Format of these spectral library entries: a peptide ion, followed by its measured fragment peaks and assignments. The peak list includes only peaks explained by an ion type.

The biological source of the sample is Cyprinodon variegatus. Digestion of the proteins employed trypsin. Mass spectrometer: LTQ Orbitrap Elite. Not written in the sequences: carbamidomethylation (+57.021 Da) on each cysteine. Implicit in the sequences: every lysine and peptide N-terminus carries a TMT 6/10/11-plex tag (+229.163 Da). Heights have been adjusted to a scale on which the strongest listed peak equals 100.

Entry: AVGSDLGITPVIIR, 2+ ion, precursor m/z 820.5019
peak 169.134 I=15 [PV-CO internal]
peak 175.119 I=57 [y1]
peak 197.129 I=28 [PV internal]
peak 230.170 I=100 [intact tag]
peak 271.177 I=11 [y2-NH3]
peak 273.212 I=46 [a1]
peak 288.203 I=10 [y2]
peak 298.176 I=13 [TPV internal]
peak 301.208 I=61 [b1]
peak 310.213 I=23 [PVI internal]
peak 372.281 I=15 [a2]
peak 400.276 I=21 [b2]
peak 580.382 I=9 [y5-NH3]
peak 597.408 I=25 [y5]
peak 659.356 I=58 [b5]
peak 772.441 I=17 [b6]
peak 829.461 I=79 [b7]
peak 868.563 I=16 [y8]
peak 942.547 I=26 [b8]
peak 981.645 I=51 [y9]
peak 1025.574 I=15 [b9-H2O]
peak 1043.594 I=25 [b9]
peak 1240.722 I=17 [y12]
peak 1339.793 I=25 [y13]
peak 1639.989 I=41 [parent]
ID confidence: firm, 99%

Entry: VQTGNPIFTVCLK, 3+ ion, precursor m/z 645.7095
peak 120.081 I=13 [F immonium]
peak 230.170 I=32 [intact tag]
peak 329.239 I=9 [b1]
peak 376.275 I=25 [y1]
peak 457.298 I=13 [b2]
peak 489.360 I=12 [y2]
peak 558.343 I=8 [b3]
peak 615.365 I=24 [b4]
peak 649.390 I=31 [y3]
peak 701.415 I=14 [a5]
peak 729.409 I=100 [b5]
peak 748.460 I=5 [y4]
peak 849.506 I=9 [y5]
peak 939.546 I=8 [b7]
peak 996.571 I=8 [y6]
ID confidence: firm, 99%

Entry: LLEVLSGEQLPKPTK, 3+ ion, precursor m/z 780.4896
peak 101.071 I=7 [Q immonium]
peak 230.170 I=100 [intact tag]
peak 274.103 I=6 [SGE internal]
peak 315.260 I=30 [a1]
peak 342.203 I=6 [LEV internal]
peak 343.254 I=42 [b1]
peak 376.276 I=15 [y1]
peak 456.339 I=22 [b2]
peak 466.320 I=6 [y4(2+)]
peak 557.384 I=8 [a3]
peak 574.376 I=76 [y3]
peak 585.380 I=56 [b3]
peak 684.448 I=51 [b4]
peak 797.534 I=26 [b5]
peak 884.564 I=10 [b6]
peak 941.577 I=8 [b7]
peak 1028.684 I=61 [y5]
peak 1070.628 I=29 [b8]
peak 1198.684 I=12 [b9]
peak 1311.760 I=12 [b10]
ID confidence: firm, 99%